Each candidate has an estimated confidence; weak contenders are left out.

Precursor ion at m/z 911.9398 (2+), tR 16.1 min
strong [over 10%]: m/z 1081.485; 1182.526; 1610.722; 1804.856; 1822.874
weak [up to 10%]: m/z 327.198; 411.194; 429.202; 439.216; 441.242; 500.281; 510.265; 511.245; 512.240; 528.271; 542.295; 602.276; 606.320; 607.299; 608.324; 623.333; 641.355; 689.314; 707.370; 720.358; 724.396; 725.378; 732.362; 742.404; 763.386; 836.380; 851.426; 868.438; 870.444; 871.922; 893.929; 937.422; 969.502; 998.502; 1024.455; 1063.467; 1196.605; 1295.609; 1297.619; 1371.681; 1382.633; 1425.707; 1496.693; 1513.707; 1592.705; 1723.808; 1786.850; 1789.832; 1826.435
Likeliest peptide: VLNNSLTGSTFSYEYK
Chance of being right: 99%
Molecular formula: C82H123N19O28; Mass error: -7.4 ppm; Share of listed intensity explained: 74%; Residues the ladder does not order: Y15-K16
Explained peaks: 439.22: y3, 602.28: y4, 689.31: y5, 836.38: y6, 937.42: y7, 1024.46: y8, 1081.49: y9, 1182.53: y10, 1295.61: y11, 1382.63: y12, 1496.69: y13, 1610.72: y14, 1723.81: y15, 327.20: b3, 441.24: b4, 528.27: b5, 641.36: b6, 742.40: b7, 1513.71: b14, 1063.47: y9-H2O, 1592.71: y14-H2O, 510.27: b5-H2O, 511.25: b5-NH3, 724.40: b7-H2O, 725.38: b7-NH3, 868.44: b9-H2O, 969.50: b10-H2O, 500.28: a5, 1822.87: p

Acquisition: The protease used was trypsin. Instrument: timsTOF Pro (fragmentation by CID).